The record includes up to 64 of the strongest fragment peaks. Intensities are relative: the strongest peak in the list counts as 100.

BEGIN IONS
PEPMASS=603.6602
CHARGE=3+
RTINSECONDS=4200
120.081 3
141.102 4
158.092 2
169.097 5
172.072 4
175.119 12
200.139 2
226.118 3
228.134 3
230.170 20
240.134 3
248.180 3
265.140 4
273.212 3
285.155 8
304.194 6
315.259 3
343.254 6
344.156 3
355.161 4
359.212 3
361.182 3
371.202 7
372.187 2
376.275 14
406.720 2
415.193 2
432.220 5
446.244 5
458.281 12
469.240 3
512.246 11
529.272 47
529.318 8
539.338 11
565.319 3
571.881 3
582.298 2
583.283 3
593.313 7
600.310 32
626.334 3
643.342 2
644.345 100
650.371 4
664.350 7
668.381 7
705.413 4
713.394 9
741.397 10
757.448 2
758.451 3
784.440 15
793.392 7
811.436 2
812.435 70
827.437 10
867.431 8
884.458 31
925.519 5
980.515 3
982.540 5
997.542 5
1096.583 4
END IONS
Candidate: (+229.16)-IDADPAIGNLAPAGER - 99%
Modifications: a TMT 6/10/11-plex tag on the N-terminus
Molecular formula: C75[13C]4H130N21[15N]O26
Theoretical neutral mass: 1807.9631 Da
Mass error: -2.4 ppm
Intensity explained: 81%
Backbone bonds with an ion: 14 of 15
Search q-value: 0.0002
Protein match: CG12105 (CG12105, Q2XXT0)
Taxon: Drosophila melanogaster
Measured neutral mass: 1807.959 Da
Order taken from the database: G14-E15
Matched peaks: y1 = 175.12, y3 = 361.18, y4 = 432.22, y5 = 529.27, y5++ = 265.14, y6 = 600.31, y7 = 713.39, y8 = 827.44, y9 = 884.46, y10 = 997.54, b1 = 343.25, b2 = 458.28, b3 = 529.32, b4 = 644.35, b5 = 741.40, b6 = 812.44, b7 = 925.52, b8 = 982.54, b9 = 1096.58, y1-NH3 = 158.09, y3-NH3 = 344.16, y4-NH3 = 415.19, y5-NH3 = 512.25, y6-H2O = 582.30, y6-NH3 = 583.28, y9-NH3 = 867.43, y10-NH3 = 980.52, b4-H2O = 626.33, a1 = 315.26, a6 = 784.44, int(PA-CO) = 141.10, int(PA) = 169.10, int(GN) = 172.07, int(NL-CO) = 200.14, int(PAG) = 226.12, int(NL) = 228.13, int(APA) = 240.13, int(IGN) = 285.16, int(ADPA) = 355.16, tag ion = 230.17

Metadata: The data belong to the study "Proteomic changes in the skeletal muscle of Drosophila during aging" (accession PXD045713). Sample from Drosophila melanogaster. Sample conditions: run type: fraction series; strain: w1118; material: thorax (skeletal muscle), male; mixed conditions: age 1 week and 8 weeks; fraction: 8. Digestion: trypsin. Setup: Orbitrap Fusion, HCD.